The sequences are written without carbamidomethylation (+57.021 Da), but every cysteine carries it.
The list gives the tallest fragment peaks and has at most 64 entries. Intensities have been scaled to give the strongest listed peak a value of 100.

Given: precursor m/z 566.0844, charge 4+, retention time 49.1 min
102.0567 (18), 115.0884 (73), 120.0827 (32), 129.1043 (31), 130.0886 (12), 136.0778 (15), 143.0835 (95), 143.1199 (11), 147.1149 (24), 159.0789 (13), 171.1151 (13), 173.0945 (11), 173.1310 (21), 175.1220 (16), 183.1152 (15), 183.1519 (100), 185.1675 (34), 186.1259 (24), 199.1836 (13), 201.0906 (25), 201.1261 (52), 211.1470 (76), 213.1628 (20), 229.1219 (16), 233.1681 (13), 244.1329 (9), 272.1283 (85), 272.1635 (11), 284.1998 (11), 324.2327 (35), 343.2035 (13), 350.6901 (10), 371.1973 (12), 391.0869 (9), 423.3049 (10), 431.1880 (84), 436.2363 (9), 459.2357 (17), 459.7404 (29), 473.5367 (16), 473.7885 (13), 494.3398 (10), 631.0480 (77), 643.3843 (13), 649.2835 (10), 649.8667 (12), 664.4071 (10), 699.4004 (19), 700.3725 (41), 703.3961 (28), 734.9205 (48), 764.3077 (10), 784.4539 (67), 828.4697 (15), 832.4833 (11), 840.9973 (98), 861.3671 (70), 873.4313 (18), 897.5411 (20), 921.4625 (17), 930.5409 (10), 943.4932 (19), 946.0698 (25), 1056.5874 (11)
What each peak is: [(147.11, "y(1) +K"), (700.37, "y(7)"), (350.69, "y(7) 2+"), (828.47, "y(8) +K"), (943.49, "y(9) +D"), (1056.59, "y(10) +I"), (649.87, "y(12) 2+ +NK"), (699.40, "y(13) 2+ +V"), (734.92, "y(14) 2+ +A"), (784.45, "y(15) 2+ +V"), (841.00, "y(16) 2+ +I"), (897.54, "y(17) 2+ +I"), (946.07, "y(18) 2+ +P"), (631.05, "y(18) 3+"), (143.08, "b(2) +AA"), (272.13, "b(3) +E"), (371.20, "b(4) +V"), (129.10, "y(1)-H2O"), (130.09, "y(1)-NH3"), (832.48, "y(16)-NH3 2+"), (115.09, "a(2)"), (244.13, "a(3)"), (343.20, "a(4)"), (143.12, "int(VA-CO)"), (171.12, "int(VA)"), (173.09, "int(AE-CO)"), (183.15, "int(PI-CO)"), (185.17, "int(IV-CO)"), (201.09, "int(AE)"), (201.13, "int(EV-CO)"), (211.15, "int(PI)"), (213.16, "int(IV)"), (229.12, "int(EV)"), (284.20, "int(IVA)"), (324.23, "int(PII)"), (423.30, "int(VPII)"), (494.34, "int(PIIVA)"), (102.06, "immonium E")]
Putative IDs:
1. AAEVPIIVAVNKIDKPAANAEK	0.99
Elemental formula: C101H173N27O31
Precursor mass error: +13.0 ppm
Cleavages seen: 14 of 21
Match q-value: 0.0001
Species: Carnobacterium divergens
Measured neutral mass: 2260.308 Da
Order not fixed by the main ion series: N11-K12, P16-E21

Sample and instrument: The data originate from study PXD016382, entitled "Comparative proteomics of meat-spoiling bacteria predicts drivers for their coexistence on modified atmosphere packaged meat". Experimental condition: material: bacterial cells; medium: meat simulation medium; time: exponential growth phase. Cleavage enzyme: trypsin. Acquisition: HCD on Q Exactive HF-X.